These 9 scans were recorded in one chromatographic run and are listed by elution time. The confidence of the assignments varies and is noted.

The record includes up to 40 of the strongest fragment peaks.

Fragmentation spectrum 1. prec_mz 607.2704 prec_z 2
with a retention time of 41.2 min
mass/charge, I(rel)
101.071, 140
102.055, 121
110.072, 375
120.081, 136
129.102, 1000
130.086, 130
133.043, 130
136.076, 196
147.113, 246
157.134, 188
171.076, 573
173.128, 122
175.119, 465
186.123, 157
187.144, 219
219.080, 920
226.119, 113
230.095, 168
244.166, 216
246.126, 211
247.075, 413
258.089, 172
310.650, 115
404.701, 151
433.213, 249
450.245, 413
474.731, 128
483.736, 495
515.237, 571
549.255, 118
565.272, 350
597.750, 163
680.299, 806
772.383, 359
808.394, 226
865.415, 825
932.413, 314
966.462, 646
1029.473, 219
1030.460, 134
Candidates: {"DMTGKDDQFR selected as M+1": "secure, 99%"}
Modified residues: none; Protein match: Coatomer subunit gamma (DPMN_129937, A0A9D4JYQ5); Residues: 60-69
Fragment annotation: 101.071 -> Q immonium; 120.081 -> F immonium; 175.119 -> y1; 186.123 -> int. GK; 219.080 -> a2; 247.075 -> b2; 404.701 -> y6++; 433.213 -> y7++; 450.245 -> y3; 474.731 -> y8-H2O++; 483.736 -> y8++; 549.255 -> y9++; 565.272 -> y4; 680.299 -> y5; 808.394 -> y6; 865.415 -> y7; 966.462 -> y8

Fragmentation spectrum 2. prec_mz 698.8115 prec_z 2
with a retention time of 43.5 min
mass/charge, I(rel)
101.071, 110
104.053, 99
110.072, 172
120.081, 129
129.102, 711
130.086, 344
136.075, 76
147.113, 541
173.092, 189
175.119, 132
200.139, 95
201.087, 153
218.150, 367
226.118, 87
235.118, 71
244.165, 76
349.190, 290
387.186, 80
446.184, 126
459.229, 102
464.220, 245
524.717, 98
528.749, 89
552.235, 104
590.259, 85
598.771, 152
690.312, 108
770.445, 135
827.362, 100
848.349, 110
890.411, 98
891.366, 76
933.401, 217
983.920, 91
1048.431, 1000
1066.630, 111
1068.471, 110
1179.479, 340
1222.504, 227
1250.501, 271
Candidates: {"AEQGERFDDMAK": "secure, 99%"}
Modified residues: none; Protein match: 14-3-3 domain-containing protein (DPMN_189858, A0A9D4IB75); Residues: 14-25; Peptide ends: one end was not made by the enzyme
Fragment annotation: 101.071 -> Q immonium; 104.053 -> M immonium; 120.081 -> F immonium; 129.102 -> y1-H2O; 130.086 -> y1-NH3; 147.113 -> y1; 173.092 -> a2; 200.139 -> y2-H2O; 201.087 -> b2; 218.150 -> y2; 349.190 -> y3; 464.220 -> y4; 524.717 -> b9++; 590.259 -> y10-NH3++; 598.771 -> y10++; 933.401 -> b8; 1048.431 -> b9; 1068.471 -> y9; 1179.479 -> b10; 1250.501 -> b11

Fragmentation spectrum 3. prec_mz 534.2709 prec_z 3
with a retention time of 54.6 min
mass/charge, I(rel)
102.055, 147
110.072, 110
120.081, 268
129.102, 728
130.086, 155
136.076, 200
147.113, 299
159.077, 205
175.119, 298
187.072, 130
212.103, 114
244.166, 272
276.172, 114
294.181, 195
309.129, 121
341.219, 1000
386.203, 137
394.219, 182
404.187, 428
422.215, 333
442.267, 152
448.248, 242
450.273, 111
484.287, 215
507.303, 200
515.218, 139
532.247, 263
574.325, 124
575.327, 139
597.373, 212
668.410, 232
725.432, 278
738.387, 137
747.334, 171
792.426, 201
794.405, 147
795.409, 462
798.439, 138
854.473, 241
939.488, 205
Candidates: {"IRVDLAGESQQGGDR": "secure, 99%"}
Modified residues: none; Protein match: Uncharacterized protein (DPMN_124129, A0A9D4JVY9); Residues: 89-103; Peptide ends: one end was not made by the enzyme
Fragment annotation: 102.055 -> E immonium; 175.119 -> y1; 404.187 -> y4; 484.287 -> b4; 515.218 -> y5-NH3; 532.247 -> y5; 597.373 -> b5; 668.410 -> b6; 725.432 -> b7; 747.334 -> y7; 854.473 -> b8

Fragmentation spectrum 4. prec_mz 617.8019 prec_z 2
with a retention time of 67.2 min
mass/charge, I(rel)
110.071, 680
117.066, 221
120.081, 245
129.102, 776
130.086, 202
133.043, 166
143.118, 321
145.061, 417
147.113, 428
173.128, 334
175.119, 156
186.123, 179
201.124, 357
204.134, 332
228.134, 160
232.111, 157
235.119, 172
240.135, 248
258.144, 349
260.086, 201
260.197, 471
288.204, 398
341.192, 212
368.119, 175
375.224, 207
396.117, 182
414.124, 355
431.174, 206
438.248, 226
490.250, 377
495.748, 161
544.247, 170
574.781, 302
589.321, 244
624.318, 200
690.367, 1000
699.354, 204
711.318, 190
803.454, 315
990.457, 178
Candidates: {"SGDGNITVDDLK selected as M+1": "secure, 99%"}
Modified residues: none; Protein match: EF-hand domain-containing protein (DPMN_091653, A0A9D4R067); Residues: 126-137
Fragment annotation: 117.066 -> a2; 129.102 -> y1-H2O; 130.086 -> y1-NH3; 145.061 -> b2; 147.113 -> y1; 260.086 -> b3; 260.197 -> y2; 375.224 -> y3; 414.124 -> b5-NH3; 431.174 -> int. TVDD; 490.250 -> y4; 589.321 -> y5; 690.367 -> y6; 803.454 -> y7

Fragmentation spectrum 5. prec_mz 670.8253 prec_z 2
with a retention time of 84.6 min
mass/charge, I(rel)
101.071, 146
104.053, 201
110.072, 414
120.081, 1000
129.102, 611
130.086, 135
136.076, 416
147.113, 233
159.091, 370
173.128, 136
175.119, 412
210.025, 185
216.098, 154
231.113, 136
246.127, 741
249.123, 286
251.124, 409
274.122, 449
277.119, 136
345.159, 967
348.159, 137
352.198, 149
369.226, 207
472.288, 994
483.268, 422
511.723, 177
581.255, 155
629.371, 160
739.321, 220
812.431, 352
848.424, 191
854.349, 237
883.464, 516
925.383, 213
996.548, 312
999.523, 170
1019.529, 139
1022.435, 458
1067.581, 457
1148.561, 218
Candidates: {"EFSQNFDPSLR selected as M+1": "uncertain, 55%"}
Fragment annotation: 101.071 -> Q immonium; 120.081 -> F immonium; 175.119 -> y1; 249.123 -> a2; 277.119 -> b2; 472.288 -> y4; 848.424 -> y7

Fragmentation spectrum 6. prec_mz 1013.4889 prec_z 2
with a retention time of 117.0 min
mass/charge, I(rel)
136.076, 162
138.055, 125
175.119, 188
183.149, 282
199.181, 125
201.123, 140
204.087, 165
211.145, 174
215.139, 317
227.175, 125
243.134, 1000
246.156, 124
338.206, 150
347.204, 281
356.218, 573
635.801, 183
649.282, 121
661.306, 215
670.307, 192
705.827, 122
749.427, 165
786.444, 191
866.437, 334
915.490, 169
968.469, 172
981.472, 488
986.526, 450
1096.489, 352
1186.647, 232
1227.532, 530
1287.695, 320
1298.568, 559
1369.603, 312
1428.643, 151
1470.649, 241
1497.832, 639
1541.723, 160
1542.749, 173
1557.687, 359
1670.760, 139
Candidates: unknown

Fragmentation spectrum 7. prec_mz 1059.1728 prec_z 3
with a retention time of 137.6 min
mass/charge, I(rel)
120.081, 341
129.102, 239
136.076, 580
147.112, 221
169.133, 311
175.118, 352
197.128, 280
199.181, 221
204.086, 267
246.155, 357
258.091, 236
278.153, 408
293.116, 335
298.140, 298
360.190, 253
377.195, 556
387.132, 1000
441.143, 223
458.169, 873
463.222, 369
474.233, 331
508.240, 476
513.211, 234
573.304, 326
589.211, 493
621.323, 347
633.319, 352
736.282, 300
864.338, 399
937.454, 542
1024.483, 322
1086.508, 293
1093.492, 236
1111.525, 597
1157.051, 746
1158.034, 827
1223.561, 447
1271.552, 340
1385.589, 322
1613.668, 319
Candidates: {"AVYELGLSGVPVYNVNNNC(cam)SSGSTALMMAR selected as M+1": "probable, 90%"}
Modified residues: carbamidomethylation on C19; Protein match: Non-specific lipid-transfer protein (DPMN_081158, A0A9D3Y4L1); Residues: 69-98
Fragment annotation: 136.076 -> Y immonium; 175.118 -> y1; 246.155 -> y2; 360.190 -> int. PVY; 377.195 -> y3; 463.222 -> b4; 474.233 -> int. PVYN; 508.240 -> y4; 573.304 -> int. PVYNV; 621.323 -> y5; 633.319 -> b6; 937.454 -> y9; 1024.483 -> y10; 1093.492 -> y20++; 1111.525 -> y11; 1271.552 -> y12; 1385.589 -> y13; 1613.668 -> y15

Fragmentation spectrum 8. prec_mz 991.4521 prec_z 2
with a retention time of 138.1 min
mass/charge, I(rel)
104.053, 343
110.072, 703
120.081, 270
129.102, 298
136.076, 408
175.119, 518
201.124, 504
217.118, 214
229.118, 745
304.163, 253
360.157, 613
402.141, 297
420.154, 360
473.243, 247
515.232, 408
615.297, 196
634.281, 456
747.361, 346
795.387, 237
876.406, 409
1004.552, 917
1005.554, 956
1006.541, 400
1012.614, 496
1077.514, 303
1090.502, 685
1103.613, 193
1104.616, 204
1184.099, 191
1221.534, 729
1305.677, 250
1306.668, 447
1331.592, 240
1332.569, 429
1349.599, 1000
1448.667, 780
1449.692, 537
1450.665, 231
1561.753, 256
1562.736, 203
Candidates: {"GM(ox)NTLVQMVDELSNEER selected as M+1": "secure, 99%"}
Modified residues: oxidation on M2; Protein match: 14-3-3 domain-containing protein (DPMN_187485, A0A9D4I938); Residues: 27-43
Fragment annotation: 104.053 -> M immonium; 175.119 -> y1; 201.124 -> int. LS; 304.163 -> y2; 402.141 -> b4-H2O; 420.154 -> b4; 515.232 -> b5-H2O; 634.281 -> y5; 747.361 -> y6; 876.406 -> y7; 1090.502 -> y9; 1221.534 -> y10; 1331.592 -> y11-H2O; 1332.569 -> y11-NH3; 1349.599 -> y11; 1448.667 -> y12; 1561.753 -> y13

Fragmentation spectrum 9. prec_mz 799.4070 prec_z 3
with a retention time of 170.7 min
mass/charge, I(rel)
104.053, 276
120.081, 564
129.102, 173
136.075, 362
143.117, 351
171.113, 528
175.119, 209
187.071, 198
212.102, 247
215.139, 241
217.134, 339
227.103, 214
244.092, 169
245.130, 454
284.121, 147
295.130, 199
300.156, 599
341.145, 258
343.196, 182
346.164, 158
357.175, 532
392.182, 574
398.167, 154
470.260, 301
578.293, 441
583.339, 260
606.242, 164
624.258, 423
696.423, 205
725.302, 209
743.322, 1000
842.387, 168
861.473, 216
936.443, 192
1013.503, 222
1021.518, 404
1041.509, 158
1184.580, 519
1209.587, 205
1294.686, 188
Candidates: {"LDQILLN(deam)GNNITMLVPGGEGPET": "uncertain, 60%", "LDQILLNGN(deam)NITMLVPGGEGPET": "outside chance, 10%", "LDQILLNGNN(deam)ITMLVPGGEGPET": "outside chance, 10%", "LDQILLNGNNITMLVPGGEGPET selected as M+1": "outside chance, 10%"}
The extra dalton could be deamidation or an isotope peak.
Protein match: U6 snRNA-associated Sm-like protein LSm5 (LSM5, A0A9D4G021); Residues: 67-89
Fragment annotation, assuming the first: 104.053 -> M immonium; 212.102 -> int. PGG; 244.092 -> int. GGE; 284.121 -> int. EGP; 341.145 -> int. PGGE; 346.164 -> y3; 357.175 -> b3; 398.167 -> int. PGGEG; 470.260 -> b4; 583.339 -> b5; 696.423 -> b6; 725.302 -> y8-H2O; 743.322 -> y8; 842.387 -> y9

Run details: Derived from Dreissena rostriformis bugensis. Experimental condition: material: digestive gland. The proteins were cleaved with trypsin. The mass spectrometer was Q Exactive HF-X.